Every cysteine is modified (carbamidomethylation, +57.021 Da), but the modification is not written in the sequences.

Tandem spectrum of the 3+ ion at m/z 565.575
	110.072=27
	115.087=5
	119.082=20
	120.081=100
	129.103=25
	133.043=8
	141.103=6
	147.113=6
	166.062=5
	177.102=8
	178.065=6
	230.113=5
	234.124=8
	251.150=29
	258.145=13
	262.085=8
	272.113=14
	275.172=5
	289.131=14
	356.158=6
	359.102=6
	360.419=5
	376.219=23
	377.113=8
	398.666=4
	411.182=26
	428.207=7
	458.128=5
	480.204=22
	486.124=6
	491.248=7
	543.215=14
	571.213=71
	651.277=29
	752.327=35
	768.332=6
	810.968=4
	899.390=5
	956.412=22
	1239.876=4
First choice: IHCCPAGFTCDTQK
How sure: firm, 99%
Molecular formula: C69H107N21O23S3 | Intensity explained: 77% | Organism: Homo sapiens | Measured neutral mass: 1693.703 Da | Order taken from the database: I1-H2, P5-A6
Assignments: y1 +K (147.11); y2 +Q (275.17); y3 +T (376.22); y4 +D (491.25); y5 +C (651.28); y6 +T (752.33); y7 +F (899.39); y8 +G (956.41); b2 +IH (251.15); b3 +C (411.18); b4 +C (571.21); b7(2+) +PAG (398.67); y1-18 (129.10); y2-17 (258.15); a4 (543.22); int. TQ (230.11); int. TC (262.09); int. TCD-18 (359.10); int. TCD (377.11); int. HCC (458.13); imm(H) (110.07); imm(F) (120.08); imm(C(cam)) (133.04)

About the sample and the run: This sample is of Homo sapiens origin. The study asks why the celiac disease associated HLA-DQ variants DQ2.5, DQ2.2 and DQ7.5 carry different disease risks by comparing the self-peptides they present. HLA-DQ molecules were affinity purified from nine EBV-transformed B-lymphoblastoid cell lines, three per DQ type, and the bound peptides were eluted. Each cell line had two biological experiments, each run in triplicate by LC-MS/MS, for label-free relative quantification and binding motif analysis. Sample conditions: strain: EBV-transformed B-lymphoblastoid cell line; material: cells; medium: RPMI with 10% fetal calf serum; extract: HLA-DQ bound peptides, anti-DQ affinity purification and acid elution; method: nano-LC C18, Q Exactive data-dependent acquisition, positive mode. Ion dissociation was performed by HCD.